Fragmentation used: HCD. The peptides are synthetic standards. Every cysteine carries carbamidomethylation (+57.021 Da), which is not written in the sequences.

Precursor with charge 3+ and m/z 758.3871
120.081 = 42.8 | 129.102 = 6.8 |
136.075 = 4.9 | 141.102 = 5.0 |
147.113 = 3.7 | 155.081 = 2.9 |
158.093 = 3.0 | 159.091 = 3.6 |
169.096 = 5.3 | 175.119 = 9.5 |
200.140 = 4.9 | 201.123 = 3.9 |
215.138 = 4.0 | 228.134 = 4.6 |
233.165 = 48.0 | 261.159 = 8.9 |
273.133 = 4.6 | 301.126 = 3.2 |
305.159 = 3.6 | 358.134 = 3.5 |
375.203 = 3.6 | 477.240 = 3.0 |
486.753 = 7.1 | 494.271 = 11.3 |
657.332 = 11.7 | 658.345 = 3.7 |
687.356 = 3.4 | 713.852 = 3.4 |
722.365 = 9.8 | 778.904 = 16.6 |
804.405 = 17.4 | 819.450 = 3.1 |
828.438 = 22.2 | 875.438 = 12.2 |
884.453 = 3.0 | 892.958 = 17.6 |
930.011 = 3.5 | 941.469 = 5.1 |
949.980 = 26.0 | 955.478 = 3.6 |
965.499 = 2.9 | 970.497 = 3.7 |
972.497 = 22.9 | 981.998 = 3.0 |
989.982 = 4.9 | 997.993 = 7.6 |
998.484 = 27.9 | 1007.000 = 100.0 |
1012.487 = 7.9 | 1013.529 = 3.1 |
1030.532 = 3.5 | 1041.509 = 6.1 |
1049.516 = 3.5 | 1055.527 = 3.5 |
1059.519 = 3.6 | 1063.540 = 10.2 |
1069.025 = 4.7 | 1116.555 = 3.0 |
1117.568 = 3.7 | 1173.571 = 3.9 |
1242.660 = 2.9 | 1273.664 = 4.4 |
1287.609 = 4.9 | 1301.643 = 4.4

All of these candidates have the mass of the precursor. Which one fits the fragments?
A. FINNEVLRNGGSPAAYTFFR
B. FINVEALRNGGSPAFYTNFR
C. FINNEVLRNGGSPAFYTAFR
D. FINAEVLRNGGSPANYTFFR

It is C, FINNEVLRNGGSPAFYTAFR.

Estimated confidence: near certain, 99%
Peak annotations:
  120.081 imm(F)
  136.075 imm(Y)
  141.102 internal PA-CO
  158.093 y1-NH3
  169.096 internal PA
  175.119 y1
  200.140 internal IN-CO
  228.134 internal IN
  233.165 a2
  261.159 b2
  305.159 y2-NH3
  358.134 internal NNE
  375.203 b3
  477.240 y4-NH3
  486.753 y8^2
  494.271 y4
  657.332 y5
  713.852 y13-NH3^2
  722.365 y13^2
  778.904 y14^2
  804.405 y6
  828.438 y15^2
  875.438 y7
  884.453 y16-NH3^2
  892.958 y16^2
  941.469 y17-NH3^2
  949.980 y17^2
  955.478 y8-NH3
  972.497 y8
  997.993 y18-H2O^2
  998.484 y18-NH3^2
  1007.000 y18^2
  1041.509 y9-H2O
  1059.519 y9
  1063.540 y19^2
  1116.555 y10
  1117.568 y10 M+1
  1173.571 y11
  1273.664 a12
  1287.609 y12
  1301.643 b12